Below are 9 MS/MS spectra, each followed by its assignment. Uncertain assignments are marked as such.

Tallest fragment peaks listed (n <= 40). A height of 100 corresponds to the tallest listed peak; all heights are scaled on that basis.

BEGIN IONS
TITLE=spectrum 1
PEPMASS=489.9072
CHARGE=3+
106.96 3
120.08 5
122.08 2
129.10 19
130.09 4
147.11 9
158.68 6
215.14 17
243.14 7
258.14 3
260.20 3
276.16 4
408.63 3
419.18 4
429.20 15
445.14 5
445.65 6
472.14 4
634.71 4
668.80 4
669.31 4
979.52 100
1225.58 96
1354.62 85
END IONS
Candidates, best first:
  IESGRATFNSEEK (very likely)
Chemical formula: C61H98N18O24
Taxon: Escherichia coli
Precursor neutral mass: 1466.700 Da
Peak labels: Imm-F 120.08; y(1)-H2O+ 129.10; y(1)-NH3+ 130.09; y(1)+ 147.11; a(2)+ 215.14; b(2)+ 243.14; y(2)-H2O+ 258.14; y(2)+ 276.16; y(7)-NH3++ 419.18; y(12)-H2O++ 668.80; y(12)-NH3++ 669.31; y(11)+ 1225.58; y(12)+ 1354.62

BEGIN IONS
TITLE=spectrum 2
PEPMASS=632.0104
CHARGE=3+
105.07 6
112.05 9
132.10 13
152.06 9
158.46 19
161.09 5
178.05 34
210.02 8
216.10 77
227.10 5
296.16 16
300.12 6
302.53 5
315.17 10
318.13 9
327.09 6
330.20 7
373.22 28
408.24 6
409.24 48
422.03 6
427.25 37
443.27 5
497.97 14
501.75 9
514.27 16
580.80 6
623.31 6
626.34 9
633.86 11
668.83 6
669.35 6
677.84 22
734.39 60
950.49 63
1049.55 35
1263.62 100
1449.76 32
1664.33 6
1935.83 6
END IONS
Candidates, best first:
  STEIKKQPDPETLPPTL (very likely)
Chemical formula: C84H140N20O29
Taxon: Escherichia coli
Precursor neutral mass: 1893.009 Da
Peak labels: y(1)+ 132.10; a(2)+ 161.09; internal-PPT 296.16; b(3)-H2O+ 300.12; b(3)+ 318.13; y(3)+ 330.20; b(7)++ 408.24; y(4)-H2O+ 409.24; y(4)+ 427.25; b(9)++ 514.27; parent-NH3+++ 626.34; b(12)-H2O++ 668.83; b(12)++ 677.84; b(13)++ 734.39; b(13)-H2O+ 1449.76

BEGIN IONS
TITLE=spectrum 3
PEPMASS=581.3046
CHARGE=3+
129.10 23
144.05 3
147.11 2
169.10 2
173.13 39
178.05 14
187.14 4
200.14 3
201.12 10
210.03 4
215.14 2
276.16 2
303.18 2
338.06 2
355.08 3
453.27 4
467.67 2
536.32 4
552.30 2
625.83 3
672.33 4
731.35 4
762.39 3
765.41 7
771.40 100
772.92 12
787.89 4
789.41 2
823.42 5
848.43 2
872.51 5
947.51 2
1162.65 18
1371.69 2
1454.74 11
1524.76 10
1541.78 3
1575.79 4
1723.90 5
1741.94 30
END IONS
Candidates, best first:
  TVSGFGNRVTKYEQR (very likely)
Chemical formula: C75H120N24O24
Taxon: Escherichia coli
Precursor neutral mass: 1740.892 Da
Peak labels: a(2)+ 173.13; b(2)+ 201.12; y(2)+ 303.18; y(10)++ 625.83; y(13)-H2O++ 762.39; y(13)++ 771.40; y(12)+ 1454.74; y(13)-NH3+ 1524.76; y(13)+ 1541.78

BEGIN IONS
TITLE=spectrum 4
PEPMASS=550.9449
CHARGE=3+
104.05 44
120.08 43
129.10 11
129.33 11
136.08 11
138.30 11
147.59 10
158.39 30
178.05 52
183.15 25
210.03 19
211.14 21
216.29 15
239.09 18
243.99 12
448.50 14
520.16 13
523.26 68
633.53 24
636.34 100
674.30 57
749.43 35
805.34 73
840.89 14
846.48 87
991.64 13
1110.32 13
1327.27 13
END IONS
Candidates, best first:
  AHFGFNMPILYNAR (very likely)
Chemical formula: C77H111N21O18S
Taxon: Escherichia coli
Precursor neutral mass: 1649.813 Da
Peak labels: Imm-M 104.05; Imm-F 120.08; Imm-Y 136.08; internal-PI-CO 183.15; internal-PI 211.14; y(4)+ 523.26; y(5)+ 636.34; b(6)+ 674.30; y(6)+ 749.43; b(7)+ 805.34; y(7)+ 846.48

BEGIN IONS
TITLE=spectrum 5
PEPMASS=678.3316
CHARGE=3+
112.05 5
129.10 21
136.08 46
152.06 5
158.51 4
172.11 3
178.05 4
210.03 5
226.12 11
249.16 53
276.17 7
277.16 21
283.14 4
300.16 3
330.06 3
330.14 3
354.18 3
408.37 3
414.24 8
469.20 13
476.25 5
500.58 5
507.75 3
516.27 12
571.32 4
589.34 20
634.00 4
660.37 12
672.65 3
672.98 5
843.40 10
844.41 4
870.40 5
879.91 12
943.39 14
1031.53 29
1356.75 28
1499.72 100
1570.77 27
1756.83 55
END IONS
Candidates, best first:
  YLADAPQQDPEGNKTMVR (very likely)
Chemical formula: C86H137N25O30S
Taxon: Escherichia coli
Precursor neutral mass: 2031.973 Da
Peak labels: Imm-Y 136.08; internal-PQ 226.12; a(2)+ 249.16; b(2)+ 277.16; internal-LAD 300.16; internal-PQQ 354.18; internal-PQQD 469.20; y(9)-NH3++ 507.75; y(9)++ 516.27; parent-NH3+++ 672.65; y(15)++ 843.40; b(8)-NH3+ 870.40; y(9)+ 1031.53; y(13)+ 1499.72; y(14)+ 1570.77; y(16)+ 1756.83

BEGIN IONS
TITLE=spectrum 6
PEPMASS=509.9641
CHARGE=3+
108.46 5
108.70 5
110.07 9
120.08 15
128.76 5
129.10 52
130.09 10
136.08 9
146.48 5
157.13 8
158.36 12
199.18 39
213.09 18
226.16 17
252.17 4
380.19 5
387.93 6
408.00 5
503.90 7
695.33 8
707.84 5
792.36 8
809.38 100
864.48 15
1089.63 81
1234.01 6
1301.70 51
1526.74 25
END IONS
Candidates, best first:
  ILPDPKFGSELLAK (toss-up)
Precursor neutral mass: 1526.870 Da
Peak labels: Imm-F 120.08; y(1)-H2O+ 129.10; y(1)-NH3+ 130.09; a(2)+ 199.18; y(8)+ 864.48; y(10)+ 1089.63; y(12)+ 1301.70

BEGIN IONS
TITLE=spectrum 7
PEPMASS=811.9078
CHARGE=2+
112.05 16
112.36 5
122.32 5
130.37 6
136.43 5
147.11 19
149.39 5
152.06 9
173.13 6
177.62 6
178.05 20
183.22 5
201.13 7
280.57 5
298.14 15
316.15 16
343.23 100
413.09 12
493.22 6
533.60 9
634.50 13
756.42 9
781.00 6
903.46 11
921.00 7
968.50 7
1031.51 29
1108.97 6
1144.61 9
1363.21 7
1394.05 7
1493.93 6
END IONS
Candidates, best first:
  VTDYLQM(ox)GQEVPVK (near certain)
Chemical formula: C71H115N17O24S
Taxon: Escherichia coli
Precursor neutral mass: 1621.801 Da
Peak labels: y(1)+ 147.11; a(2)+ 173.13; b(2)+ 201.13; b(3)-H2O+ 298.14; b(3)+ 316.15; y(3)+ 343.23; y(7)+ 756.42; y(8)+ 903.46; y(9)+ 1031.51; y(10)+ 1144.61

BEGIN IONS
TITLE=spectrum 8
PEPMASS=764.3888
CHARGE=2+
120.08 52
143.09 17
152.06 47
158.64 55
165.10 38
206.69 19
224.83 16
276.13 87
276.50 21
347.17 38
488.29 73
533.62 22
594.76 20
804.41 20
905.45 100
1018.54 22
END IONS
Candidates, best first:
  FQAYITGMQPMLK (near certain)
Chemical formula: C70H110N16O18S2
Taxon: Escherichia coli
Precursor neutral mass: 1526.763 Da
Peak labels: Imm-F 120.08; b(2)+ 276.13; b(3)+ 347.17; y(4)+ 488.29; y(7)+ 804.41; y(8)+ 905.45; y(9)+ 1018.54

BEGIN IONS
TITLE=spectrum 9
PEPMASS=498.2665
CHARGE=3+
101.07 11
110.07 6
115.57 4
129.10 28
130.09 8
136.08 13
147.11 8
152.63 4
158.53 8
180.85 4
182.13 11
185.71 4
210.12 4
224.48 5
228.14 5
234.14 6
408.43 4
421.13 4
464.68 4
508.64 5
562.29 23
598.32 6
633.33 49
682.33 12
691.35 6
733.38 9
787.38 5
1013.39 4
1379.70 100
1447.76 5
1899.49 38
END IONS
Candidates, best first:
  INAAARQNGISYSK (very likely)
Chemical formula: C63H105N21O21
Taxon: Escherichia coli
Precursor neutral mass: 1491.778 Da
Peak labels: Imm-Q 101.07; y(1)-H2O+ 129.10; y(1)-NH3+ 130.09; Imm-Y 136.08; y(1)+ 147.11; b(2)-H2O+ 210.12; b(2)+ 228.14; y(2)+ 234.14; y(10)++ 562.29; y(12)++ 633.33; y(13)+ 1379.70

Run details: The sample is from Escherichia coli. The study asks which proteins localize E. coli mRNAs to the cell poles. Polar transcripts tagged with MS2 binding sites, or an untagged binding-site control, were expressed in a minicell-producing strain. Proteins bound to MS2-GFP were pulled down from purified minicells with anti-GFP and identified by LC-MS/MS. The digest was prepared with trypsin. Instrument: Q Exactive Plus. Fragment m/z values are singly charged equivalents where a charge could be assigned, and as recorded otherwise.